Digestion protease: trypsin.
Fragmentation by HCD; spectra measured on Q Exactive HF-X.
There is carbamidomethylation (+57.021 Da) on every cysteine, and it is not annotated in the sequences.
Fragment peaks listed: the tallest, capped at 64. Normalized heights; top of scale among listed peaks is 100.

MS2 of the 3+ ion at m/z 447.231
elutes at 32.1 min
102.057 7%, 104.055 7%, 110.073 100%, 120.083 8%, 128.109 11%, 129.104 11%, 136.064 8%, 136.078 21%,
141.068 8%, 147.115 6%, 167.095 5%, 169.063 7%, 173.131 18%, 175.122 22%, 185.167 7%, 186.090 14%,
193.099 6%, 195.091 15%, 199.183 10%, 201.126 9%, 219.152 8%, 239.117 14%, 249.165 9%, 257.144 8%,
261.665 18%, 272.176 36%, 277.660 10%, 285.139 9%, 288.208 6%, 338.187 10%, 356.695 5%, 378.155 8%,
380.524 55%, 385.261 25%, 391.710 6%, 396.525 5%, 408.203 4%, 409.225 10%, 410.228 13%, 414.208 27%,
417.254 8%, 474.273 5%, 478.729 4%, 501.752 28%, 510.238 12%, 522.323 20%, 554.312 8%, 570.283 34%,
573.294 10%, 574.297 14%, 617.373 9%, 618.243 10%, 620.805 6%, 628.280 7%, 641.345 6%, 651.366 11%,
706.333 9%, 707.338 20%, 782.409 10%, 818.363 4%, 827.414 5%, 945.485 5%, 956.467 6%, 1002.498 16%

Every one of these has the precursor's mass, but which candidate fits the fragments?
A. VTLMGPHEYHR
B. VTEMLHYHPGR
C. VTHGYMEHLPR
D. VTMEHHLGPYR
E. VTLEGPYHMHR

Choice C, VTHGYMEHLPR.

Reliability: high, 99%
Fragment ions:
102.057,E immonium
104.055,M immonium
110.073,H immonium
136.078,Y immonium
167.095,internal HG-28
173.131,a2
175.122,y1
195.091,internal HG
201.126,b2
239.117,internal TH
261.665,y4^2
272.176,y2
338.187,b3
380.524,y9^3
385.261,y3
391.710,y6^2
414.208,y10^3
501.752,y8^2
522.323,y4
570.283,y9^2
620.805,y10^2
651.366,y5
782.409,y6
818.363,b7
1002.498,y8
Apparently also in the isolation window: HFVEDASHELR, charge 3, m/z 447.23; its peaks: b2 285.139, y2 288.208, y3 417.254, y4 554.312, b5 628.280, y5 641.345, y7 827.414